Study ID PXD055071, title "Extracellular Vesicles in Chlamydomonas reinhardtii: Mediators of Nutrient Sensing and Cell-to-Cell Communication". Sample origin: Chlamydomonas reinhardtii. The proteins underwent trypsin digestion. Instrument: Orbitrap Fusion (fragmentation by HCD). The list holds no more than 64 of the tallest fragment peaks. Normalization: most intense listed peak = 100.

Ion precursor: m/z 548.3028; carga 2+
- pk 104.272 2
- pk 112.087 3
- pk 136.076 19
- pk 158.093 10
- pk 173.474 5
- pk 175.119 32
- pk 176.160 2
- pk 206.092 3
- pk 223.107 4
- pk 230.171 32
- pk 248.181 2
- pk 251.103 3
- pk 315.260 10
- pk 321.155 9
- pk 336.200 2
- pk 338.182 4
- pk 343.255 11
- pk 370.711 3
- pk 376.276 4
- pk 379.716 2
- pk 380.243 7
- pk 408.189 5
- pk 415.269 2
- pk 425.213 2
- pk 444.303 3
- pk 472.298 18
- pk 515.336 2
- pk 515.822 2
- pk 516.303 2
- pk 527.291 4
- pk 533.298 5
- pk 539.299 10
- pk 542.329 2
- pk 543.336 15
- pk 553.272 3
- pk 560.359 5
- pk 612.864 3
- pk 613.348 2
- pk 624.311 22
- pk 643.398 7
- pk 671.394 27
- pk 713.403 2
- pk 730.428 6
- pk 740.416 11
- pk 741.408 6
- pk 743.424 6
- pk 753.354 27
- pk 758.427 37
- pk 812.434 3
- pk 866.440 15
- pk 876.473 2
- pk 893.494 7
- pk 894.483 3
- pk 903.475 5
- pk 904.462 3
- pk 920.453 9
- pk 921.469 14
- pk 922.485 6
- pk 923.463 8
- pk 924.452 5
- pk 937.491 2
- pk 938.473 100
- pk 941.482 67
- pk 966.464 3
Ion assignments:
- y1, 175.119
- y2, 338.182
- y3, 425.213
- y4, 553.272
- y5, 624.311
- y6, 753.354
- b1, 343.255
- b2, 472.298
- b3, 543.336
- b4, 671.394
- b5, 758.427
- y1-NH3, 158.093
- y2-NH3, 321.155
- y3-NH3, 408.189
- b5-H2O, 740.416
- b6-H2O, 903.475
- b6-NH3, 904.462
- a1, 315.260
- a2, 444.303
- a3, 515.336
- a4, 643.398
- a5, 730.428
- prec-H2O++, 539.299
- internal SY-CO, 223.107
- internal SY, 251.103
- imm(R-NH3), 112.087
- imm(Y), 136.076
- intact tag, 230.171
What it could be:
1. (+229.16)-IEAQSYR - 0.99
Mods: a TMT 6/10/11-plex tag on the N-terminus
Mass error: -1.2 ppm
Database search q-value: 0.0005
Taxon: Chlamydomonas reinhardtii
Measured neutral mass: 1094.591 Da